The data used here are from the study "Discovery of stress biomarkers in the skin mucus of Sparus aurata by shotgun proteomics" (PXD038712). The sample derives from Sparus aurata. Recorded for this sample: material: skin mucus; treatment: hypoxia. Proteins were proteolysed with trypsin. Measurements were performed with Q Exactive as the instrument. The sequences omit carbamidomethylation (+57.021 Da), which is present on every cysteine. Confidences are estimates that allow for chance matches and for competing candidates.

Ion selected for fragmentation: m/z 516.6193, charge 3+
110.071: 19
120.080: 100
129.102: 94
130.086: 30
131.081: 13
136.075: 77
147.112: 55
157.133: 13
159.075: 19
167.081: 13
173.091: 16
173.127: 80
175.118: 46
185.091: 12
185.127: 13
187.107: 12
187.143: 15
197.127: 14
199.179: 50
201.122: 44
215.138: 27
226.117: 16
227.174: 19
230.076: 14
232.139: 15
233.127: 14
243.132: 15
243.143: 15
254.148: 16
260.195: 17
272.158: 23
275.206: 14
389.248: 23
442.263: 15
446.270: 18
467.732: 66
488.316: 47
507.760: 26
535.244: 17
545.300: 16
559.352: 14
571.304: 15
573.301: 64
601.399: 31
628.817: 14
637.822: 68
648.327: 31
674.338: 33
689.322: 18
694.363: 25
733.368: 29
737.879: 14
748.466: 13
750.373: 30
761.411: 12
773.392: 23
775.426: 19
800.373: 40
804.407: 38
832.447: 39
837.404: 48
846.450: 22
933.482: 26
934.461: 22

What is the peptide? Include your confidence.
KAELENDFIVNKK, 0.99

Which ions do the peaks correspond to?
147.112 [y1]; 275.206 [y2]; 389.248 [y3]; 488.316 [y4]; 601.399 [y5]; 748.466 [y6]; 442.263 [b4]; 571.304 [b5]; 800.373 [b7]; 129.102 [y1-H2O]; 130.086 [y1-NH3]; 120.080 [immonium F]